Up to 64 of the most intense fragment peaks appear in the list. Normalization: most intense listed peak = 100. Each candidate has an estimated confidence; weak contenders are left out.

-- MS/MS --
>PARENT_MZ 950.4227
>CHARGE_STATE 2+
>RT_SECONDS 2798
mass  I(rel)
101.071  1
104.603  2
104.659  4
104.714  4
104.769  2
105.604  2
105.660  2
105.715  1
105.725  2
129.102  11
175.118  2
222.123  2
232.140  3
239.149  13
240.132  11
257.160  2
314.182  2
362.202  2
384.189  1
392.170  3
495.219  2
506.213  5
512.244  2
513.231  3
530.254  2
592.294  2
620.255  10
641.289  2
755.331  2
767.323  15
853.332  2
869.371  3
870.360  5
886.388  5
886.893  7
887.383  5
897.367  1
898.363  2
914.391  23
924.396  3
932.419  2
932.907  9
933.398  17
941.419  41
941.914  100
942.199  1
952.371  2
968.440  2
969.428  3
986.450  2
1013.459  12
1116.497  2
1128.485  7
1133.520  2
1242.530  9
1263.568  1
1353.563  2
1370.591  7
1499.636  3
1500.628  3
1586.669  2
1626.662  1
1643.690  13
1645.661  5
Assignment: QKGSEQNDVFFNNC(cam)GR
Est. probability: 99%
Alternative assignments: -
PTMs: carbamidomethylation on C14; Intensity explained: 81%; Backbone bonds with an ion: 15 of 15; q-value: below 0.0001; Source protein: Chorismate synthase (aroC, A0A6N2RBV6); Order taken from the database: none
Peak assignments:
mz,ion
101.071,a1
175.118,y1
232.140,y2
239.149,b2-H2O
240.132,b2-NH3
257.160,b2
314.182,b3
384.189,b4-NH3
392.170,y3
506.213,y4
512.244,b5-H2O
513.231,b5-NH3
530.254,b5
620.255,y5
641.289,b6-NH3
755.331,b7-NH3
767.323,y6
869.371,b8-H2O
870.360,b8-NH3
886.388,y15++
886.893,y15++ isotope
887.383,b8
897.367,y7-NH3
898.363,y7-NH3 isotope
914.391,y7
941.419,precursor-H2O++
941.914,precursor-NH3++
968.440,b9-H2O
969.428,b9-NH3
986.450,b9
1013.459,y8
1116.497,b10-NH3
1128.485,y9
1133.520,b10
1242.530,y10
1263.568,b11-NH3
1353.563,y11-NH3
1370.591,y11
1499.636,y12
1500.628,y12 isotope
1586.669,y13
1626.662,y14-NH3
1643.690,y14

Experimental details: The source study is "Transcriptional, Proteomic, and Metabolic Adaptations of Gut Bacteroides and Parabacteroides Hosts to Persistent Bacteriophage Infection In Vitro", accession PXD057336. The peptides come from proteins digested with trypsin. Peptides were fragmented with HCD and the spectra were recorded on Orbitrap Exploris 480.